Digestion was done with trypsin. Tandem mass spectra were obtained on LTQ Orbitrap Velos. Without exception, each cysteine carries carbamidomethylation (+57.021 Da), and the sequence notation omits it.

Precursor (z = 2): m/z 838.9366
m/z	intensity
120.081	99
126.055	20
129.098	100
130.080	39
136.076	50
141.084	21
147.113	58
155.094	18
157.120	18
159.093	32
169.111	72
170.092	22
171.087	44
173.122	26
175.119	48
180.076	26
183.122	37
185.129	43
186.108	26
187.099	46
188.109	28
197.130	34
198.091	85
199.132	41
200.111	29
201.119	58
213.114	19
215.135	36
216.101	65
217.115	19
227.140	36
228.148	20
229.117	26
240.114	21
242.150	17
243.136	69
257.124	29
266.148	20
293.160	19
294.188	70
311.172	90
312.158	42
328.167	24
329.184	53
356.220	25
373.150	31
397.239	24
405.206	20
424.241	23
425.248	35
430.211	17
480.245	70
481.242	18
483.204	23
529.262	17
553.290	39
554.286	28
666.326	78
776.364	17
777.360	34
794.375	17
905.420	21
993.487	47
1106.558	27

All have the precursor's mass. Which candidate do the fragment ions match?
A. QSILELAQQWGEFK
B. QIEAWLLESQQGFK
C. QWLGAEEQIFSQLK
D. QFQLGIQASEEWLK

Choice A, QSILELAQQWGEFK. Matches among the b and y ions: 8 for A, 2 for B, 1 for C and 1 for D.

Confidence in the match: 0.99
Matched peaks: 120.081 (imm. F), 311.172 (b(3)-H2O), 198.091 (b(2)-H2O), 666.326 (y(5)), 480.245 (y(4)), 216.101 (b(2)), 147.113 (y(1)), 329.184 (b(3)), 993.487 (y(8)), 312.158 (b(3)-NH3), 553.290 (b(5)-H2O), 777.360 (y(6)-NH3), 159.093 (imm. W), 373.150 (internal-WGE), 554.286 (b(5)-NH3), 1106.558 (y(9)), 356.220 (internal-ILE), 905.420 (y(7)-NH3), 405.206 (y(3)-H2O), 794.375 (y(6)), 776.364 (y(6)-H2O)